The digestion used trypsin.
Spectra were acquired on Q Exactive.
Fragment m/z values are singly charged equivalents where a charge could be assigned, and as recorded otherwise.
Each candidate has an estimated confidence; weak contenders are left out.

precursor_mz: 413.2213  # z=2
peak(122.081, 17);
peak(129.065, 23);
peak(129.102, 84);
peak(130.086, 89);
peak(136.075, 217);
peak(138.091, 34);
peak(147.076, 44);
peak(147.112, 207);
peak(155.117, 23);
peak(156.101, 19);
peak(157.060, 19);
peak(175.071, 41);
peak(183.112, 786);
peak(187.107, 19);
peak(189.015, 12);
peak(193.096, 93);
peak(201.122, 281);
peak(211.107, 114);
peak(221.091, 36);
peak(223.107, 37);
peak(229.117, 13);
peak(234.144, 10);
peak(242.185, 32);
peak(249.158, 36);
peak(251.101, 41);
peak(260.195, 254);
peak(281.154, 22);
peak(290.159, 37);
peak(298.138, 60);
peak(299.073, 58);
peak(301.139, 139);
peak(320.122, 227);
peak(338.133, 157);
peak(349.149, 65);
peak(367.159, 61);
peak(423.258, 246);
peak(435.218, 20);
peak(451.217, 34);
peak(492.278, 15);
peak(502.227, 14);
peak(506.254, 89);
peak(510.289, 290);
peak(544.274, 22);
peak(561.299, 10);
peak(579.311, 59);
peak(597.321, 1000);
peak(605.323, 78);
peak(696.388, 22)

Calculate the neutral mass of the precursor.
824.428 Da, which is the difference m/z − 1.00728 multiplied by 2.

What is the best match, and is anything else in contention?
EVSSYLK (almost certain, 99%)

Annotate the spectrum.
- y1-H2O, 129.102
- y1-NH3, 130.086
- immonium Y, 136.075
- int. SS-CO, 147.076
- y1, 147.112
- int. SS-H2O, 157.060
- int. SS, 175.071
- int. VS, 187.107
- a2, 201.122
- b2-H2O, 211.107
- int. SY-CO, 223.107
- b2, 229.117
- y2-H2O, 242.185
- int. SY, 251.101
- y2, 260.195
- y5-H2O++, 290.159
- b3-H2O, 298.138
- int. SSY-H2O, 320.122
- int. SSY, 338.133
- y3, 423.258
- int. SSYL, 451.217
- y4-H2O, 492.278
- y4, 510.289
- y5-H2O, 579.311
- y5, 597.321
- y6, 696.388